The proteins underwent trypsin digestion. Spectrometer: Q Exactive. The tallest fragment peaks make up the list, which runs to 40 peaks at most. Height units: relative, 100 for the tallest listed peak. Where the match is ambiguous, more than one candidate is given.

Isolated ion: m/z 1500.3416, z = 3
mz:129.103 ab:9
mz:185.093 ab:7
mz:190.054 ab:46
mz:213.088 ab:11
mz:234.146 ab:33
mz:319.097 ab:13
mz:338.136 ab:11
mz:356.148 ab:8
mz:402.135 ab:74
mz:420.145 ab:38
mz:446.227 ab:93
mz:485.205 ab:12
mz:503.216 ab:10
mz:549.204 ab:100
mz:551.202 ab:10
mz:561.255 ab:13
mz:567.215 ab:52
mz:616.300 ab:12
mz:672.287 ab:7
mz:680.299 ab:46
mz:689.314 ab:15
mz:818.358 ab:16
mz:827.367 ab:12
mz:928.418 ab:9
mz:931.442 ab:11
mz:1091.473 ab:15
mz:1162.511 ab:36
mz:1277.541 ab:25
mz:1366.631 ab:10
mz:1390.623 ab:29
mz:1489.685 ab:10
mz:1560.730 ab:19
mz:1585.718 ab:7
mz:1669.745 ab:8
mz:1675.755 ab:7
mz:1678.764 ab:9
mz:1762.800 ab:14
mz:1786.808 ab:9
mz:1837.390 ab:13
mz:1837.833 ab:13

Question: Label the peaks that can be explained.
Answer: 234.146 [y(2)+] | 446.227 [y(4)+] | 561.255 [y(5)+] | 689.314 [y(6)+] | 818.358 [y(7)+] | 931.442 [y(8)+] | 1091.473 [y(9)+] | 1162.511 [y(10)+] | 1277.541 [y(11)+] | 1390.623 [y(12)+] | 1489.685 [y(13)+] | 1560.730 [y(14)+] | 1675.755 [y(15)+] | 1762.800 [y(16)+] | 1366.631 [y(24)++] | 190.054 [b(1)+] | 319.097 [b(2)+] | 420.145 [b(3)+] | 567.215 [b(4)+] | 680.299 [b(5)+] | 827.367 [b(6)+] | 928.418 [b(7)+] | 129.103 [y(1)-H2O+] | 672.287 [y(6)-NH3+] | 1669.745 [y(30)-NH3++] | 356.148 [b(3)-CH4SO+] | 402.135 [b(3)-H2O+] | 503.216 [b(4)-CH4SO+] | 549.204 [b(4)-H2O+] | 616.300 [b(5)-CH4SO+] | 185.093 [int PD-CO] | 213.088 [int PD]

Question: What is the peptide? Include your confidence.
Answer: (+42.01)-M(+15.99)ETFLFTSESVNEGHPDKLC(+57.02)DQISDAVLDAC(+57.02)LEQDPDSK
P(correct): 99%

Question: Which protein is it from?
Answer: S-adenosylmethionine synthase 1 (SAM1, P23686), residues 1 to 39; the same sequence is also encoded elsewhere (other genes: 3).